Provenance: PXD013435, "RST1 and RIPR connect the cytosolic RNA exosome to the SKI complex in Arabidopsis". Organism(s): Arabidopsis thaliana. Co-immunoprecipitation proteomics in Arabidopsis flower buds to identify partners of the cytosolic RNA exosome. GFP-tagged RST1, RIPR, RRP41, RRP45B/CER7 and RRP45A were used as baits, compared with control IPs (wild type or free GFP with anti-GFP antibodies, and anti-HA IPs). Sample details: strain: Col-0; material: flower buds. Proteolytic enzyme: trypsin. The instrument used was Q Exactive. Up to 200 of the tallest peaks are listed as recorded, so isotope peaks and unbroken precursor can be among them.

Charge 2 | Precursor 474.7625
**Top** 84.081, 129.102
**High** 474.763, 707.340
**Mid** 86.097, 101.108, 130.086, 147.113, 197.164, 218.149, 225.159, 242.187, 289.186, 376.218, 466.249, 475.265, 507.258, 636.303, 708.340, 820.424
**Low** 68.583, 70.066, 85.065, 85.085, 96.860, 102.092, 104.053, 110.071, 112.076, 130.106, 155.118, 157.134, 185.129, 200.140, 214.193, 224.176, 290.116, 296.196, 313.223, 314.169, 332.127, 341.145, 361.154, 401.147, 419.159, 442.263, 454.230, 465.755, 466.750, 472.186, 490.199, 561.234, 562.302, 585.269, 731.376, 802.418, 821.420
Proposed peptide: KLAEMSAAK
How sure: 0.99
Chemical formula: C40H73N11O13S | Theoretical neutral mass: 947.5110 Da | Cleavages seen: 8 of 8 | Observed mass: 947.510 Da | Order taken from the database: none
Explained peaks: 84.081 [imm(K-NH3)] | 85.085 [imm(K-NH3) M+1] | 86.097 [imm(L/I)] | 101.108 [a1] | 104.053 [imm(M)] | 129.102 [y1-H2O] | 130.086 [y1-NH3] | 130.106 [y1-H2O M+1] | 147.113 [y1] | 157.134 [internal-LA-CO] | 185.129 [internal-LA] | 200.140 [y2-H2O] | 214.193 [a2] | 218.149 [y2] | 224.176 [b2-H2O] | 225.159 [b2-NH3] | 242.187 [b2] | 289.186 [y3] | 290.116 [internal-MSA] | 296.196 [b3-NH3] | 313.223 [b3] | 314.169 [internal-LAE] | 332.127 [internal-AEM] | 361.154 [internal-MSAA] | 376.218 [y4] | 419.159 [internal-AEMS] | 442.263 [b4] | 465.755 [precursor-H2O^2+] | 466.249 [precursor-NH3^2+] | 466.750 [precursor-NH3^2+ M+1] | 474.763 [precursor^2+] | 475.265 [precursor^2+ M+1] | 507.258 [y5] | 636.303 [y6] | 707.340 [y7] | 708.340 [y7 M+1] | 731.376 [b7] | 802.418 [b8] | 820.424 [y8]